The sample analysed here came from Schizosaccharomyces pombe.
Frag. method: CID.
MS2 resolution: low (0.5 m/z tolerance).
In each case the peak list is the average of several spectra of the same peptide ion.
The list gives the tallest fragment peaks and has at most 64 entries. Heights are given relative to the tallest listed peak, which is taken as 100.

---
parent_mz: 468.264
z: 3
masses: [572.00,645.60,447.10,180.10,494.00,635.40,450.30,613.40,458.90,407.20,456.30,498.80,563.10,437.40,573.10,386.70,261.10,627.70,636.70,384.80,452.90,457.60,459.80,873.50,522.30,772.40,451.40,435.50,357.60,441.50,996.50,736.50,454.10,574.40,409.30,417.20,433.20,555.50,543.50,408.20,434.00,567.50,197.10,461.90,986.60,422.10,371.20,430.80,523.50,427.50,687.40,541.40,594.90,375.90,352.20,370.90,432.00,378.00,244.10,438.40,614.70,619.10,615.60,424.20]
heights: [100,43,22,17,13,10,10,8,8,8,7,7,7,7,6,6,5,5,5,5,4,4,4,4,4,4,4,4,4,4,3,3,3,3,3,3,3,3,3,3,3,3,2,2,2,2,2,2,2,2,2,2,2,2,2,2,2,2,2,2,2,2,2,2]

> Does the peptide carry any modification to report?
Yes, namely oxidation on M2.

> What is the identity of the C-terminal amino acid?
Residue: lysine (K).

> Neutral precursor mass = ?
Mass (neutral) 1401.770 Da, computed as (m/z − 1.00728) × 3.

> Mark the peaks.
407.20 -> y3 +LFK, 522.30 -> y4 +D, 635.40 -> y5 +L, 772.40 -> y6 +H, 386.70 -> y6(2+), 873.50 -> y7 +T, 437.40 -> y7(2+), 986.60 -> y8 +L, 494.00 -> y8(2+), 543.50 -> y9(2+) +V, 572.00 -> y10(2+) +G, 645.60 -> y11(2+) +M(ox), 261.10 -> b2 +IM(ox), 417.20 -> b4 +GV, 384.80 -> b7(2+) +LTH, 996.50 -> b9 +LD, 498.80 -> b9(2+), 613.40 -> b6-18, 408.20 -> y3+i

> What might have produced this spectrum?
IM(ox)GVLTHLDLFK
Reliability: firm
Also possible: none

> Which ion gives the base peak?
Peak at m/z 572.00, assigned y10(2+): the last 10 residues (GVLTHLDLFK), charge 2+.

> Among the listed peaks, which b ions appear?
b2, b4, b7 and b9.